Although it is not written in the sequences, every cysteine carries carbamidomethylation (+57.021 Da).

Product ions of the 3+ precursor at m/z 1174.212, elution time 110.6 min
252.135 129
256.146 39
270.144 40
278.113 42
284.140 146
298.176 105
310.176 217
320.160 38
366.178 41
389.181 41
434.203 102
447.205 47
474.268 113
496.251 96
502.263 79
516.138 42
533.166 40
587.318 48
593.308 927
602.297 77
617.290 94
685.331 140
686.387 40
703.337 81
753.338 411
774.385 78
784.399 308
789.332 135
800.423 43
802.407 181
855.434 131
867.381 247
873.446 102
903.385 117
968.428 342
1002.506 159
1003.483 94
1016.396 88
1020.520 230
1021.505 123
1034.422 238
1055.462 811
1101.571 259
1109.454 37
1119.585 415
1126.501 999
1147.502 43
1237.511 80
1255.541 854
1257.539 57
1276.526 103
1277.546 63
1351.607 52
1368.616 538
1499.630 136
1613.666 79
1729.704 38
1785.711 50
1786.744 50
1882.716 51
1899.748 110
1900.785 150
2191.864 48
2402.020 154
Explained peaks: y2 310.18, y3 496.25, y4 593.31, y5 753.34, y6 867.38, y7 968.43, y8 1055.46, y9 1126.50, y10 1255.54, y11 1368.62, y14 1729.70, y15 1786.74, y16 1900.79, y21 2402.02, b3 320.16, b4 434.20, b6 602.30, b7 703.34, b8 802.41, b9 873.45, b10 1020.52, b11 1119.59, y10-H2O 1237.51, y11-NH3 1351.61, b7-H2O 685.33, b8-H2O 784.40, b9-H2O 855.43, b10-H2O 1002.51, b10-NH3 1003.48, b11-H2O 1101.57, PAT-H2O internal 252.14, PW-CO internal 256.15, PAT internal 270.14, YN internal 278.11, PW internal 284.14, PIS internal 298.18, PWY internal 447.21, PISGF internal 502.26, PATVAF internal 587.32
Rank 1: VGYNPATVAFVPISGFNGDN(+0.98)MLEASTNCPWYK
Probability correct: 80%
Also possible: VGYNPATVAFVPISGFN(+0.98)GDNMLEASTNCPWYK (confidence 10%)
The fragments leave the site open.
From protein: Elongation factor 1-alpha (TEF, Q09069)
Residues: 180-211
Organism: Sordaria macrospora

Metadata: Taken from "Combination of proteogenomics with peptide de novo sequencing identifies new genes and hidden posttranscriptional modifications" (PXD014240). The sample was prepared from Sordaria macrospora. Recorded for this sample: strain: R19027 (wild type); genotype: wild type; genome: PRJNA391581; material: mycelium; time: 7 days; medium: BMM liquid medium; method: trypsin digestion, pH 8. Enzyme: trypsin.